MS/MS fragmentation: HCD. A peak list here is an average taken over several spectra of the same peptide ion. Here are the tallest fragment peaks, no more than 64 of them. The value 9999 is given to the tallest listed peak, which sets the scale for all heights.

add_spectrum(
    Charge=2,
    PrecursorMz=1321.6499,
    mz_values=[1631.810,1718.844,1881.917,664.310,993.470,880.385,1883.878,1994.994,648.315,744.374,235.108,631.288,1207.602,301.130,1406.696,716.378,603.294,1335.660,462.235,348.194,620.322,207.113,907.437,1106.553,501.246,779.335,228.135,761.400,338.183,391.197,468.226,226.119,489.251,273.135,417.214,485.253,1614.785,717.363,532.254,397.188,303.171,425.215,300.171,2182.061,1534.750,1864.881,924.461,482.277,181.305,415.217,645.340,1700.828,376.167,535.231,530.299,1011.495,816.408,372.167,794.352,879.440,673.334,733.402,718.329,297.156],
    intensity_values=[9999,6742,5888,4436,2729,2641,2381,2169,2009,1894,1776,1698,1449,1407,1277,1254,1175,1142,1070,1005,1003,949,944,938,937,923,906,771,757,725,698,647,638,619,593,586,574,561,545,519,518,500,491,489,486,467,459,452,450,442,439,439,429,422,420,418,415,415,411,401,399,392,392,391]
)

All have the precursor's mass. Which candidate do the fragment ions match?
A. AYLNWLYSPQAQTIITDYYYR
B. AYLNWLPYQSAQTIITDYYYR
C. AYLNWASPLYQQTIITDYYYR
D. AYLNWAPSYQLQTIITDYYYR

Result: A, AYLNWLYSPQAQTIITDYYYR.

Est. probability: 99%
Fragment annotation: 207.113 [a2], 226.119 [internal-PQ], 228.135 [internal-LN], 235.108 [b2], 273.135 [internal-NW-CO], 297.156 [internal-PQA], 300.171 [internal-WL], 301.130 [internal-NW], 338.183 [y2], 348.194 [b3], 391.197 [internal-YLN], 425.215 [internal-PQAQ], 462.235 [b4], 501.246 [y3], 620.322 [a5], 631.288 [b5-NH3], 648.315 [b5], 664.310 [y4], 733.402 [a6], 744.374 [b6-NH3], 761.400 [b6], 779.335 [y5], 816.408 [y13^2+], 880.385 [y6], 907.437 [b7-NH3], 924.461 [b7], 993.470 [y7], 1011.495 [b8], 1106.553 [y8], 1207.602 [y9], 1335.660 [y10], 1406.696 [y11], 1534.750 [y12], 1614.785 [y13-NH3], 1631.810 [y13], 1700.828 [y14-H2O], 1718.844 [y14], 1864.881 [y15-NH3], 1881.917 [y15], 1994.994 [y16]